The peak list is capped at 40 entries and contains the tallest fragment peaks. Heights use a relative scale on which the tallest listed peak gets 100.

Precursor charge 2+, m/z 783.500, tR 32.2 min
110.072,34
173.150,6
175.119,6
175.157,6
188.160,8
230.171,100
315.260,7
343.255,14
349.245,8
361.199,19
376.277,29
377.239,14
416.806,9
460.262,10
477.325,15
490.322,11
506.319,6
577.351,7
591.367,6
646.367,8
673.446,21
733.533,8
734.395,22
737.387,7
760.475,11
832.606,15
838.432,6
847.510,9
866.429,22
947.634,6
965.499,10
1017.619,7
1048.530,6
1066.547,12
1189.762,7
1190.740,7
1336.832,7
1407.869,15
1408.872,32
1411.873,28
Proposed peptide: [TMT6plex]-FLEDVK[TMT6plex]K[TMT6plex]
Match confidence: very strong
Runners-up: none in contention
PTMs: a TMT 6/10/11-plex tag on the N-terminus, a TMT 6/10/11-plex tag on K6 and a TMT 6/10/11-plex tag on K7 | Elemental formula: C65[13C]12H127N12[15N]3O18 | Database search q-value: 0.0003 | Residues whose order the peaks leave open: none
Identified fragments:
y1: 376.277
y2: 733.533
y3: 832.606
y4: 947.634
y6: 1189.762
b1: 377.239
b2: 490.322
b4: 734.395
b6: 1190.740
a1: 349.245
a3: 591.367
whole tag: 230.171

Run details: The sample comes from Homo sapiens. Protease used: trypsin. Mass spectrometer: Q Exactive. Fragmentation method: HCD.